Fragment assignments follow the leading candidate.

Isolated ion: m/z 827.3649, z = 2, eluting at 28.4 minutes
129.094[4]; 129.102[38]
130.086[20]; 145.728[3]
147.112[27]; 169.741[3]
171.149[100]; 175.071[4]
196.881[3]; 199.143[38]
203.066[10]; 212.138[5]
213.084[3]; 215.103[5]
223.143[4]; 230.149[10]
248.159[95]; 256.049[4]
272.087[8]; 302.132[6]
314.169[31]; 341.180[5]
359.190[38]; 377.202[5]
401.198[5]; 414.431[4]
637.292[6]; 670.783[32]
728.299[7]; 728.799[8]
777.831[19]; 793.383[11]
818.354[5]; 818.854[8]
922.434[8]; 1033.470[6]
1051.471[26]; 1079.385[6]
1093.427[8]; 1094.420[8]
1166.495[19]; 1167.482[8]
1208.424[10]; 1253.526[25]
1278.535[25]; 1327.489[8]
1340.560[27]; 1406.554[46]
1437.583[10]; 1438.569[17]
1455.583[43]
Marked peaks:
ion	m/z
y1	147.11
y2	248.16
y3	377.20
y6	793.38
y7	922.43
y8	1051.47
y9	1166.50
y10	1253.53
y11	1340.56
y11 2+	670.78
y12	1455.58
y12 2+	728.30
y13 2+	777.83
b2	199.14
b3	314.17
b4	401.20
y1-H2O	129.10
y1-NH3	130.09
y2-H2O	230.15
y3-H2O	359.19
y12-H2O	1437.58
y12-NH3	1438.57
a2	171.15
prec-H2O 2+	818.35
prec-NH3 2+	818.85
int. SS	175.07
int. DS	203.07
int. VD	215.10
int. VDS	302.13
y12 2+ iso1	728.80
Candidate sequences:
1) VVDSSDEERMEETK: 0.99
Modified residues: none | Precursor error: -2.8 ppm | Bond coverage: 11 of 13 | Source protein: ADP-ribosylation factor-like protein 13B (ARL13B, Q3SXY8) | Taxon: Homo sapiens | Stretches of unproven order: R9-E11

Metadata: The sample originates from Homo sapiens. The data were collected using HCD fragmentation.